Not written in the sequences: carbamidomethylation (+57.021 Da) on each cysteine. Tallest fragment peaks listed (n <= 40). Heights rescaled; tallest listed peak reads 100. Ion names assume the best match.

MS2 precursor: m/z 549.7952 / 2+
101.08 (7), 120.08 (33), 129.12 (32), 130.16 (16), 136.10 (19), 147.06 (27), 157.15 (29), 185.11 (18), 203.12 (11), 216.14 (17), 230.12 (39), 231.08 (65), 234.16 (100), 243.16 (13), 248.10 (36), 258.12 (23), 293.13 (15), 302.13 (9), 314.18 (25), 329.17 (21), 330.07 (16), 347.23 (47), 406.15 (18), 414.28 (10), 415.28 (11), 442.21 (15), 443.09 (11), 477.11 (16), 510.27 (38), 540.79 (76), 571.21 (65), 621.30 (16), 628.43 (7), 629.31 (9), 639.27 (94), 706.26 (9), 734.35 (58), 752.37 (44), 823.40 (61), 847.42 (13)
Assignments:
y1 147.06
y2 234.16
y3 347.23
y4 510.27
y5 639.27
y6 752.37
y7 823.40
y1-H2O 129.12
y2-H2O 216.14
y5-H2O 621.30
b2-H2O 258.12
b4-H2O 442.21
b6-H2O 734.35
b7-H2O 847.42
a1 101.08
a2 248.10
b3-H2O or y3-H2O 329.17
precursor-H2O++ 540.79
immonium F 120.08
immonium Y 136.10
Call: QFAIEYISK (confidence 99%)
PTMs: none
Elemental formula: C52H79N11O15
Precursor error: +0.1 ppm
Cleavages seen: 7 of 8
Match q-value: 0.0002
Measured neutral mass: 1097.576 Da
Order taken from the database: Q1-F2

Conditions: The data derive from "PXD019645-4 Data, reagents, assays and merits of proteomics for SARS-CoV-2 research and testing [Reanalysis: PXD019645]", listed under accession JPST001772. Peptides were generated by digestion with trypsin. Acquired on Orbitrap Fusion Lumos. Fragment masses are of low resolution, good to about 0.5 m/z.